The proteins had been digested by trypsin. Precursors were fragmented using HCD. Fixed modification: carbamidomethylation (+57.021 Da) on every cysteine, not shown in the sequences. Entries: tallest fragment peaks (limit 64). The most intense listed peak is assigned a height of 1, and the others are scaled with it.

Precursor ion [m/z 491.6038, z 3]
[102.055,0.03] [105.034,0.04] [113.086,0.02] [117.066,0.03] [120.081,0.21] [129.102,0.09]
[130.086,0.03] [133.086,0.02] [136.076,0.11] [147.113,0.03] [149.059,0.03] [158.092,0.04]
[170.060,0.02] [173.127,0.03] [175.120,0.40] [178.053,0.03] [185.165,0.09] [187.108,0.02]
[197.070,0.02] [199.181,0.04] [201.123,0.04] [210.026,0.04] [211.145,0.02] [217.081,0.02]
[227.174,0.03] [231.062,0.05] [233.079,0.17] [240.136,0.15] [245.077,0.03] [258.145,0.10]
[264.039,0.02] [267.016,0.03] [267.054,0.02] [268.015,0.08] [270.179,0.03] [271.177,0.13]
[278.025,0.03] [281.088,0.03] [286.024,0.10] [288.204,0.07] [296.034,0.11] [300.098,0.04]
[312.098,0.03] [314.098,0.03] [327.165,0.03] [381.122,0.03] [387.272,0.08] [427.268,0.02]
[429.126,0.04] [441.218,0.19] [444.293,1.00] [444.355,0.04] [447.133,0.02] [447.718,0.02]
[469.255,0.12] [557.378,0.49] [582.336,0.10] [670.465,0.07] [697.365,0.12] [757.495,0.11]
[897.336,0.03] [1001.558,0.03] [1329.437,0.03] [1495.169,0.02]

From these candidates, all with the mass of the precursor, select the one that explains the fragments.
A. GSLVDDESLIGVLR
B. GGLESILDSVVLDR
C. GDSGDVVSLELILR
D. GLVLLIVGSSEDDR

Answer: A, GSLVDDESLIGVLR.

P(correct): 99%
Fragment ions:
* 102.055 = immonium E
* 117.066 = a(2)
* 158.092 = y(1)-NH3
* 173.127 = int SL-CO
* 175.120 = y(1)
* 199.181 = int LI-CO
* 201.123 = int SL
* 217.081 = int ES
* 227.174 = int LI
* 231.062 = int DD
* 240.136 = b(3)-H2O
* 245.077 = int DE
* 258.145 = b(3)
* 270.179 = int IGV
* 271.177 = y(2)-NH3
* 288.204 = y(2)
* 387.272 = y(3)
* 427.268 = y(4)-NH3
* 444.293 = y(4)
* 447.133 = int DDES
* 557.378 = y(5)
* 670.465 = y(6)
* 757.495 = y(7)
* 1001.558 = y(9)